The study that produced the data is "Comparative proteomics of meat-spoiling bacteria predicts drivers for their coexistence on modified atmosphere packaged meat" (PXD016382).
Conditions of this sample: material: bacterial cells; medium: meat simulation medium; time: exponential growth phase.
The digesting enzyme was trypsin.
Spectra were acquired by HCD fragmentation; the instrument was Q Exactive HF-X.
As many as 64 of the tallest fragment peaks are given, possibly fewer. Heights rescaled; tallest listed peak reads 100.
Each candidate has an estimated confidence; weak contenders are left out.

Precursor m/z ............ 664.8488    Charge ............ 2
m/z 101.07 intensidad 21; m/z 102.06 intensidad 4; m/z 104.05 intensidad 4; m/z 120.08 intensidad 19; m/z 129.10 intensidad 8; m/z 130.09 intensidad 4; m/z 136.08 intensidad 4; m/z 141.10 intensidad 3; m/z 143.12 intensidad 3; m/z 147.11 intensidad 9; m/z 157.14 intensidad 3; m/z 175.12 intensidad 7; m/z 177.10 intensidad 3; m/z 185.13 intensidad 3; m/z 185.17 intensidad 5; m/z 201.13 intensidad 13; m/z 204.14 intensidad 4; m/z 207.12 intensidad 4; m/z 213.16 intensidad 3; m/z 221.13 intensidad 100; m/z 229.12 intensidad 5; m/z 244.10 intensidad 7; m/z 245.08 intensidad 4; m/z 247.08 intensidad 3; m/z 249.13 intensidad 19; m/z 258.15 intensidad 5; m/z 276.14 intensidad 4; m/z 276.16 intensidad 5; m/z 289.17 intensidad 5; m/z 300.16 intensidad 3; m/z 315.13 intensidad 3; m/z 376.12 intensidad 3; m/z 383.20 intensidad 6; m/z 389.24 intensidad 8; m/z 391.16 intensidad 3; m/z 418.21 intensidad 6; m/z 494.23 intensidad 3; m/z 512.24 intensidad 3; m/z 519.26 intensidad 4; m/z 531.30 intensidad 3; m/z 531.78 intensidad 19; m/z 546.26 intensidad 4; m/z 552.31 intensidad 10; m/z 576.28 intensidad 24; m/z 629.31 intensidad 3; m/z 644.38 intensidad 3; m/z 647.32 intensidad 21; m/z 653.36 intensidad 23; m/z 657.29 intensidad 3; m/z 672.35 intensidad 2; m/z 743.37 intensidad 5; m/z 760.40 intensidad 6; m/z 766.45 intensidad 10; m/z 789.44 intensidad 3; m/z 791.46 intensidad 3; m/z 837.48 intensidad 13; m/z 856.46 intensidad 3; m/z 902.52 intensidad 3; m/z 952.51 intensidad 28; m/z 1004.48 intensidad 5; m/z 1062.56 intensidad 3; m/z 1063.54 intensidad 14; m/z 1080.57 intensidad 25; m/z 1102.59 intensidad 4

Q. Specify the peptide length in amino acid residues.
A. 11 residues.

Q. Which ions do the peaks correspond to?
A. [(147.11, "y(1) +K"), (276.16, "y(2) +E"), (389.24, "y(3) +L"), (552.31, "y(4) +Y"), (653.36, "y(5) +T"), (766.45, "y(6) +I"), (837.48, "y(7) +A"), (952.51, "y(8) +D"), (1080.57, "y(9) +Q"), (249.13, "b(2) +TF"), (129.10, "y(1)-H2O"), (130.09, "y(1)-NH3"), (258.15, "y(2)-H2O"), (1062.56, "y(9)-H2O"), (1063.54, "y(9)-NH3"), (531.78, "y(9)-H2O++"), (221.13, "a(2)"), (157.14, "internal-AI-CO"), (185.13, "internal-AI"), (244.10, "internal-QD"), (276.14, "internal-FQ"), (300.16, "internal-DAI"), (391.16, "internal-FQD"), (101.07, "imm. Q"), (102.06, "imm. E"), (120.08, "imm. F"), (136.08, "imm. Y")]

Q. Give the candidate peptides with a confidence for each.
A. TFQDAITYLEK
Confidence: firm